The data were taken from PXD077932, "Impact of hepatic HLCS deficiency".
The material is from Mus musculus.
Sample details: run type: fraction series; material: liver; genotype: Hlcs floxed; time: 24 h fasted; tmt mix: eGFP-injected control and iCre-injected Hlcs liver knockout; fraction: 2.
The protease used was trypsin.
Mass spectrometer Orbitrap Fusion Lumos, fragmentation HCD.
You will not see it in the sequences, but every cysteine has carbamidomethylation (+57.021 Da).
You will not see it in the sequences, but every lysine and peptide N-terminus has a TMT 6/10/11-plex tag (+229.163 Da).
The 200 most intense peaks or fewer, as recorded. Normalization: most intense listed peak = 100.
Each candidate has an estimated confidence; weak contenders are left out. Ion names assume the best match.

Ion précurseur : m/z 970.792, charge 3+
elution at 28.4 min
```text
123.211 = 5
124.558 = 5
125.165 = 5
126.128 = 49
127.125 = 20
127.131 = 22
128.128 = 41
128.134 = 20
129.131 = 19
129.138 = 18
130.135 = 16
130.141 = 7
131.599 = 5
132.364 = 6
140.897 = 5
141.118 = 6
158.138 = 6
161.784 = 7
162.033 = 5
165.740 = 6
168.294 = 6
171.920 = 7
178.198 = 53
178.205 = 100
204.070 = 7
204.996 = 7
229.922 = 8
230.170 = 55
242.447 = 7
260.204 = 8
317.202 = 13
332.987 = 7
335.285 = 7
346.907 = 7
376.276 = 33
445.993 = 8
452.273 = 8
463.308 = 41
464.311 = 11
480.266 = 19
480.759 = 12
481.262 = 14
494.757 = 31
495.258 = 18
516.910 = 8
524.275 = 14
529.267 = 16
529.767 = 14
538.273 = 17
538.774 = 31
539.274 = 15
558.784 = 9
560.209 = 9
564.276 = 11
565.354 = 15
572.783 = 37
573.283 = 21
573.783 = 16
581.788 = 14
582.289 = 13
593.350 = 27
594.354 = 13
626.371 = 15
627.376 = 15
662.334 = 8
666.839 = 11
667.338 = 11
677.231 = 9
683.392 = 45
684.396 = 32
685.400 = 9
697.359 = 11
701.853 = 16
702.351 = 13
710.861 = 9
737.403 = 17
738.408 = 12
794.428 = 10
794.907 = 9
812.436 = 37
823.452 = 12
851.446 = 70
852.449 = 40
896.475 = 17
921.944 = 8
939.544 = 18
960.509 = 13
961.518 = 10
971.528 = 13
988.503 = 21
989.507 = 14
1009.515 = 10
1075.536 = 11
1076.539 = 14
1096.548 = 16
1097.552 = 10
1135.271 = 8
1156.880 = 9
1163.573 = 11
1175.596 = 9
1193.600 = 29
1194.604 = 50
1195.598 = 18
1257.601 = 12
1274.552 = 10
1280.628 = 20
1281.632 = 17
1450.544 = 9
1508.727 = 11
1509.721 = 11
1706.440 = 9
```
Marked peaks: y1 +K = 376.276, y2 +S = 463.308, y3 +Y = 626.371, y4 +G = 683.392, y5 +E = 812.436, y9 = 1257.601, b1 +S = 317.202, b2 +Y = 480.266, b3 +I = 593.350, b5 +GS = 737.403, b6 +N = 851.446, b7 +H = 988.503, b7++ = 494.757, b8 +S = 1075.536, b8++ = 538.273, b9++ +S = 581.788, b11++ +LG = 666.839, y5-H2O = 794.428, y7-CH4SO = 1009.515, y8-CH4SO = 1096.548, y9-CH4SO = 1193.600, y10-CH4SO = 1280.628, b8-H2O++ = 529.267, b9-H2O++ = 572.783, a2 = 452.273, a3 = 565.354, a6 = 823.452, a7 = 960.509, cleaved tag = 230.170, reporter = 126.128, reporter = 127.125, reporter = 127.131, reporter = 128.128, reporter = 128.134, reporter = 129.131, reporter = 129.138, reporter = 130.135, reporter = 130.141, y2 isotope = 464.311, b7++ isotope = 495.258, b8-H2O++ isotope = 529.767, b9-H2O++ isotope = 573.283, b9-H2O++ 2nd isotope = 573.783, b9++ isotope = 582.289, b3 isotope = 594.354, b11++ isotope = 667.338, y4 isotope = 684.396, y4 2nd isotope = 685.400, b5 isotope = 738.408, b6 isotope = 852.449, a7 isotope = 961.518, b7 isotope = 989.507, b8 isotope = 1076.539, y8-CH4SO isotope = 1097.552, y10-CH4SO isotope = 1281.632
Best match: SYIGSNHSSLGSM(ox)SPSNM(ox)EGYSK [99%]
Chemical formula: C116[13C]8H194N30[15N]2O44S2
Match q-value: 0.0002
Taxon: Mus musculus
Precursor neutral mass: 2909.354 Da
Order not fixed by the main ion series: G4-S5, L10-G11, S12-S14, P15-M18